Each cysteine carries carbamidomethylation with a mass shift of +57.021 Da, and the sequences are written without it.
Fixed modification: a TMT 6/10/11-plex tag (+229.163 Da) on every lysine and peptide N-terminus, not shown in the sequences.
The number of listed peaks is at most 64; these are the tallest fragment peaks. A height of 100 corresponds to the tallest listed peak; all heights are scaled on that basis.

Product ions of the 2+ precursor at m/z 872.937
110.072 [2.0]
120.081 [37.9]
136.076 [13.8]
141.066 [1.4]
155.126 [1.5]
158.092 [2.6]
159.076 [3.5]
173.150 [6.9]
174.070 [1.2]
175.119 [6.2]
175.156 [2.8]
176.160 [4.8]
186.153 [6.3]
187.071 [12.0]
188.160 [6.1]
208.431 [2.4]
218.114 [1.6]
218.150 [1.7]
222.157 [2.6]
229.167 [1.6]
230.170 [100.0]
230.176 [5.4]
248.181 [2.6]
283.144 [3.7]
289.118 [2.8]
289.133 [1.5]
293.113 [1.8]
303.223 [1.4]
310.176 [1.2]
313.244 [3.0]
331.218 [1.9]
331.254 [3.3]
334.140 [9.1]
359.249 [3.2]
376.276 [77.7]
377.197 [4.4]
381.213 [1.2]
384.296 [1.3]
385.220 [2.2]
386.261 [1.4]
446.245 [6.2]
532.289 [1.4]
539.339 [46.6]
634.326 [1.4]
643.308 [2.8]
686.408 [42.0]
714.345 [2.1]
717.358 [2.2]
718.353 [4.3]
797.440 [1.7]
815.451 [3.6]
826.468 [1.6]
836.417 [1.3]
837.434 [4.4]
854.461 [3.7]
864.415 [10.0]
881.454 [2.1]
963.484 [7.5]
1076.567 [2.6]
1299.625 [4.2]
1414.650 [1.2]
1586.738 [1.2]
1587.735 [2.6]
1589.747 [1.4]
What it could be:
* TDSTTEVIYEAMR 90%
Modified residues: only the fixed ones
Elemental formula: C71[13C]4H122N17[15N]O27S
Bond coverage: 8 of 12
Protein match: DCC-interacting protein 13-beta (APPL2, Q8NEU8)
Position in protein: 506-518
Species: Homo sapiens
Precursor neutral mass: 1743.859 Da
Order not fixed by the main ion series: S3-T4, T5-E6, Y9-E10, A11-M12
Peak assignments:
230.170  intact tag
136.076  immonium Y
864.415  b6+
963.484  b7+
446.245  b2+
175.119  y1+
377.197  y3+
1299.625  y11+
158.092  y1-NH3+
1076.567  b8+
717.358  b5-H2O+
881.454  y7+
331.218  b1+
289.133  y2-NH3+
303.223  a1+
634.326  b4+
836.417  a6+
1414.650  y12+

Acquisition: The analysed material came from Homo sapiens. Experimental condition: run type: fraction series; material: cells; fraction: 2. The proteins had been digested by trypsin. Acquisition details: instrument Q Exactive HF, fragmentation HCD.